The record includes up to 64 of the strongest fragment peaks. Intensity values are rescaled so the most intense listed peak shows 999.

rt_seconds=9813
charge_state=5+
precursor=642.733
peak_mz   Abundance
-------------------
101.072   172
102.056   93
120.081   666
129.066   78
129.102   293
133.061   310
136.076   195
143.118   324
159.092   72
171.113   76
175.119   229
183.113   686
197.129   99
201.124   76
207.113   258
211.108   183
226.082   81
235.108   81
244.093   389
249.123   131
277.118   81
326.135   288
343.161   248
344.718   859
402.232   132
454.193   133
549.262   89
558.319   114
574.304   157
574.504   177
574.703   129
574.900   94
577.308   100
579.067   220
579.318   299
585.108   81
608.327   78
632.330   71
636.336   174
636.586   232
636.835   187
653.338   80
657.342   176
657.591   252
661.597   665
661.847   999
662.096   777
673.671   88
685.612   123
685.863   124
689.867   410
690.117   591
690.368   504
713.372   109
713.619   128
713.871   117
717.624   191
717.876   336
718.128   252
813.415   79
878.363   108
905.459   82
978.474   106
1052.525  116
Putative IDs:
1. (-17.03)-QVDQLTNDKARVEVERDNLAEDIMRLR, high
Modified residues: cyclisation to pyroglutamate on the N-terminus
Protein match: Vimentin (VIM, P08670)
Neutral mass: 3208.629 Da
Stretches of unproven order: Q1-V2, L5-R11, V12-E13, V14-E21, I23-L26
Assignments: 101.072 [immonium Q] | 102.056 [immonium E] | 175.119 [y1] | 183.113 [a2] | 211.108 [b2] | 326.135 [b3] | 344.718 [y5^2+] | 402.232 [y6^2+] | 454.193 [b4] | 549.262 [b5-H2O] | 558.319 [y4-NH3] | 577.308 [y14^3+] | 653.338 [y16^3+]

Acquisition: The sample comes from Homo sapiens. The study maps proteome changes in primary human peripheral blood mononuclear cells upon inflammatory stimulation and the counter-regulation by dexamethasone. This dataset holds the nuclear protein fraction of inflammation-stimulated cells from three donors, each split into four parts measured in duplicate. The sample: material: peripheral blood mononuclear cells; treatment: inflammatory stimulation; extract: nuclear proteins; method: Q Exactive LC-MS/MS. The proteins were cleaved with trypsin. The data were collected using HCD fragmentation.